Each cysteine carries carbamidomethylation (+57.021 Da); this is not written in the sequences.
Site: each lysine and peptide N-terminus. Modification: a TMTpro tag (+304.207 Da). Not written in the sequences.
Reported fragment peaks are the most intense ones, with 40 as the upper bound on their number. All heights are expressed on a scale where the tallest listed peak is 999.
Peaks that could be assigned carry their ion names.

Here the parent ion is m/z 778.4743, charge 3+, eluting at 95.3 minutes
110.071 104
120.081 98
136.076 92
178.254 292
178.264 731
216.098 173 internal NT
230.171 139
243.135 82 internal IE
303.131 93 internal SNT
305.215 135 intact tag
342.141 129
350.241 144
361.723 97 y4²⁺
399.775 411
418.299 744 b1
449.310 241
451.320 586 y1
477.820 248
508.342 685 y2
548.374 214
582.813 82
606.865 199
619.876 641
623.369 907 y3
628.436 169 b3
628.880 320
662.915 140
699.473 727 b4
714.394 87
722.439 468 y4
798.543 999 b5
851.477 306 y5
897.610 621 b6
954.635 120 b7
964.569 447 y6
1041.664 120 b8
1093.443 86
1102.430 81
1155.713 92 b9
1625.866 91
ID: LPLAVVGSNTIIEVN[Deamidated]GK - 99%
Monoisotopic mass: 2332.3863 Da; Precursor error: +6.3 ppm; Matched intensity: 62%; Protein: Septin-7 (Septin7, O55131); Organism: Mus musculus; Stretches of unproven order: P2-L3, T10-I11

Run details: The sample was prepared from Mus musculus. Digestion: trypsin. Instrument: Orbitrap Fusion Lumos; fragmentation: HCD.